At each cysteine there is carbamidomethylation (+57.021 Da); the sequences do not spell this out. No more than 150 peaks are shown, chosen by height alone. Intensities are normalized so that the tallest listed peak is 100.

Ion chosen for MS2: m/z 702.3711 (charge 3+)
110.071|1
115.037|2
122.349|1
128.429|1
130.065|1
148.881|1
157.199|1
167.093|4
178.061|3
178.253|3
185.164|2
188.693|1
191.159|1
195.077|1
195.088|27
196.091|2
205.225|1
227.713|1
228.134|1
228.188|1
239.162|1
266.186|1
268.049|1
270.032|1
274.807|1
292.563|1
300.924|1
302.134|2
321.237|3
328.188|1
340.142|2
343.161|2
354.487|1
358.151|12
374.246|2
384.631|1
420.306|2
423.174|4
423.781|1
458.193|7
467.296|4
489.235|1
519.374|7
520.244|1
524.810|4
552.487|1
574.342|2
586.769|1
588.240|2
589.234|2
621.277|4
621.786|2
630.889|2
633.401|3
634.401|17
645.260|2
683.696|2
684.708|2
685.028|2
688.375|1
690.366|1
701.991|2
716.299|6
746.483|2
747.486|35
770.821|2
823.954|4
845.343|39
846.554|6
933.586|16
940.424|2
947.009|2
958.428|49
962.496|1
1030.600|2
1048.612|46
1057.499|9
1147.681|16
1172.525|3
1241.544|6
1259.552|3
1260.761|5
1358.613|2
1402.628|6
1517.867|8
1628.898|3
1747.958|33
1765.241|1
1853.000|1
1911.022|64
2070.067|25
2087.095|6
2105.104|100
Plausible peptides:
#1 GHYTEGAELVDSVLDVVR[Label:13C(6)15N(4)]K[Label:13C(6)15N(2)], very high, 99%
Mods: a heavy SILAC label on R18 and a heavy SILAC label on K19 | Theoretical neutral mass: 2104.0920 Da | Mass error: -0.2 ppm | Explained intensity: 84% | Precursor neutral mass: 2104.091 Da
Peaks accounted for: 110.071 immonium H, 167.093 a2, 195.088 b2, 196.091 b2 iso1, 266.186 int(VR[Label:13C(6)15N(4)]), 302.134 int(VDS), 321.237 y2, 328.188 int(LVD), 340.142 b3-18, 358.151 b3, 374.246 y6^2, 420.306 y3, 423.174 b8^2, 423.781 y7^2, 467.296 y8^2, 519.374 y4, 520.244 b10-18^2, 524.810 y9^2, 574.342 y10^2, 586.769 b11^2, 588.240 b5, 621.277 b12-18^2, 630.889 y11^2, 634.401 y5, 645.260 b6, 716.299 b7, 747.486 y6, 823.954 y15^2, 845.343 b8, 846.554 y7, 933.586 y8, 940.424 b9-18, 947.009 y17-18^2, 958.428 b9, 1030.600 y9-18, 1048.612 y9, 1057.499 b10, 1147.681 y10, 1172.525 b11, 1241.544 b12-18, 1259.552 b12, 1260.761 y11, 1358.613 b13, 1517.867 y14, 1628.898 y15-18, 1747.958 y16, 1911.022 y17, 2105.104 parent

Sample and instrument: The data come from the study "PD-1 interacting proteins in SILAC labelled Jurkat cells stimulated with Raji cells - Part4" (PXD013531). The sample material stems from Homo sapiens. Digested with trypsin. MS instrument: Orbitrap Fusion Lumos. The peak lists were processed by MaxQuant, which moves fragments of known charge to their 1+ m/z.